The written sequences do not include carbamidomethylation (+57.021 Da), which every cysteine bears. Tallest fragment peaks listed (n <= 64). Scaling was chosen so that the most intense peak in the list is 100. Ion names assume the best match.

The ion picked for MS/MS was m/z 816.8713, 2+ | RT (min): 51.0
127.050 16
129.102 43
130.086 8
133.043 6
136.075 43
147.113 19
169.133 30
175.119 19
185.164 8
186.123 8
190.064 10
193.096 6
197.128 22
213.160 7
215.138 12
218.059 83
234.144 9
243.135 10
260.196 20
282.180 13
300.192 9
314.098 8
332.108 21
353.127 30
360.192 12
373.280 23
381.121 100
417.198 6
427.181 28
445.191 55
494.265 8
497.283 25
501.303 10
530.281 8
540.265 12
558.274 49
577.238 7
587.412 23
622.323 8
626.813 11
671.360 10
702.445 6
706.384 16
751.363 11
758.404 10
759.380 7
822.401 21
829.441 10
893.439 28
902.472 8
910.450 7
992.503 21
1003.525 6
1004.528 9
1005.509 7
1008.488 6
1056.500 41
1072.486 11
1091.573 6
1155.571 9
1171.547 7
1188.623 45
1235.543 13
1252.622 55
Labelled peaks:
147.113 y(1)
234.144 y(2)
494.265 y(4)
622.323 y(5)
751.363 y(6)
822.401 y(7)
893.439 y(8)
1056.500 y(9)
1155.571 y(10)
1252.622 y(11)
626.813 y(11)++
218.059 b(2)
381.121 b(3)
577.238 b(5)
129.102 y(1)-H2O
130.086 y(1)-NH3
758.404 y(7)-CH4SO
829.441 y(8)-CH4SO
992.503 y(9)-CH4SO
1091.573 y(10)-CH4SO
1188.623 y(11)-CH4SO
133.043 a(1)
190.064 a(2)
353.127 a(3)
169.133 int PV-CO
197.128 int PV
360.192 int YPV
136.075 imm(Y)
ID: CGYPVYAAEQM[Oxidation]ISK
Estimated confidence: 0.99
PTMs: oxidation on M11 | Monoisotopic mass: 1631.7324 Da | Mass error: -2.6 ppm | Share of listed intensity explained: 58% | Bond coverage: 11 of 13 | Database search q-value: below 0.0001 | Observed mass: 1631.728 Da | Order not fixed by the main ion series: C1-G2, M11-I12

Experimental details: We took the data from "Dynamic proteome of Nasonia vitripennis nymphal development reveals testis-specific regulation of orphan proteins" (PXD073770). Source organism: Nasonia vitripennis. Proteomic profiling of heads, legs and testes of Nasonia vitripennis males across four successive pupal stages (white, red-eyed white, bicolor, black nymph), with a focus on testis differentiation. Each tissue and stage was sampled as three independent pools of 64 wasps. Protease: trypsin. Tandem mass spectra were obtained on Q Exactive HF.